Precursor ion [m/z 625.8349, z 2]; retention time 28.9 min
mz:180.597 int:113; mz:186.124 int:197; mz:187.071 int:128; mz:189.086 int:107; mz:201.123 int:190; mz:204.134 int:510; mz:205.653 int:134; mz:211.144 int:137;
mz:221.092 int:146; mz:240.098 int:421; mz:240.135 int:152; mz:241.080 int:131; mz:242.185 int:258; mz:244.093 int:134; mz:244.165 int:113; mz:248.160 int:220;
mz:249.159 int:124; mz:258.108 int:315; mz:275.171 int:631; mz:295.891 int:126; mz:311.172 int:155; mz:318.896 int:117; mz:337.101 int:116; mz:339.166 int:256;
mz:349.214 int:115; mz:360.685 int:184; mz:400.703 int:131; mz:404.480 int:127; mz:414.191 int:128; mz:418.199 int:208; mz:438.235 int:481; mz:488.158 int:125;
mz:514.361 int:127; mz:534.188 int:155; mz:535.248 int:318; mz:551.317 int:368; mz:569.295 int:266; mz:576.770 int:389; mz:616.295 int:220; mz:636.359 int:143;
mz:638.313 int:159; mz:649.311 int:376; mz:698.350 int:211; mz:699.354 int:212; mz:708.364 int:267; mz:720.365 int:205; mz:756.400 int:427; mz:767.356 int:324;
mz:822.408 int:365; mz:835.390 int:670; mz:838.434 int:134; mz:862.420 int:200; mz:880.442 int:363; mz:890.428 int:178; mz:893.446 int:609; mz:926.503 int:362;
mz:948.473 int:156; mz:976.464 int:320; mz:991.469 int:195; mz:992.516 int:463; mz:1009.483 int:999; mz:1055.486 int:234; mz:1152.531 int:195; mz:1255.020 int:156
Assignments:
* 248.160 = y2
* 638.313 = y5
* 767.356 = y6
* 880.442 = y7
* 1009.483 = y8
* 569.295 = y9(2+)
* 242.185 = b2
* 862.420 = y7-H2O
* 991.469 = y8-H2O
Rank 1: IKELEFQDTK, probability 99%
Modified residues: none
Chemical formula: C56H91N13O19
Monoisotopic mass: 1249.6554 Da
Precursor error: -0.1 ppm
Intensity explained: 18%
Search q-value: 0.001
Source protein: Uncharacterized protein (CTHT_0025970, G0S697)
Species: Chaetomium thermophilum
Measured neutral mass: 1249.655 Da
Order not shown by the fragments: F6-D8, T9-K10

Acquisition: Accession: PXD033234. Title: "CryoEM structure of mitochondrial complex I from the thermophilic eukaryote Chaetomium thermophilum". The sample was obtained from Thermochaetoides thermophila. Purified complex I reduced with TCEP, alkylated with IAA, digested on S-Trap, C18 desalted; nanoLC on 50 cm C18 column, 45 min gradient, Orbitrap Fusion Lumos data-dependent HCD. Sample details: material: purified mitochondrial complex I. Digested with trypsin. Instrument: Orbitrap Fusion Lumos (fragmentation by HCD).